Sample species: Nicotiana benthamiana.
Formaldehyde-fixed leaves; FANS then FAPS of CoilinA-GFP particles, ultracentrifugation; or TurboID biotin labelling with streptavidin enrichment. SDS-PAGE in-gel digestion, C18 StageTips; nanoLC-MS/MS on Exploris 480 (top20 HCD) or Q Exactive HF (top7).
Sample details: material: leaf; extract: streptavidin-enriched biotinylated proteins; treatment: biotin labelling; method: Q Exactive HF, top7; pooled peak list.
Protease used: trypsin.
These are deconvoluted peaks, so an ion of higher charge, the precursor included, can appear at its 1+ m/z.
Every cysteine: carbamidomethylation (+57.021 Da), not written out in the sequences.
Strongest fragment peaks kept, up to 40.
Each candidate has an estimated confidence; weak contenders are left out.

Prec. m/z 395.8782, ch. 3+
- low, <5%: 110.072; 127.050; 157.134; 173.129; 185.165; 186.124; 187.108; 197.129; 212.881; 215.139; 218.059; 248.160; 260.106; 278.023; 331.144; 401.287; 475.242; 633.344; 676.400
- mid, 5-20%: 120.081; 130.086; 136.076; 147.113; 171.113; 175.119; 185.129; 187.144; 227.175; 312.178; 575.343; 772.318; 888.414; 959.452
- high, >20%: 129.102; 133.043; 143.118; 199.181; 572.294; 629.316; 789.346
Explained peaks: 789.35 = y6 | 199.18 = a2 | 629.32 = y5 | 143.12 = AV-28 internal | 572.29 = y4 | 133.04 = immonium C(cam) | 175.12 = y1 | 772.32 = y6-17 | 171.11 = AV internal | 888.41 = y7 | 227.18 = b2 | 959.45 = y8 | 185.13 = IA internal | 136.08 = immonium Y | 312.18 = y2 | 331.14 = AVC internal | 110.07 = immonium H | 157.13 = IA-28 internal | 218.06 = CG internal | 475.24 = y3 | 260.11 = VC internal
Match: LIAVCGPYHR [0.99]
Mass error: +0.3 ppm
Share of listed intensity explained: 80%
Backbone bonds with an ion: 8 of 9
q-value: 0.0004
Neutral mass: 1184.613 Da
Order not shown by the fragments: none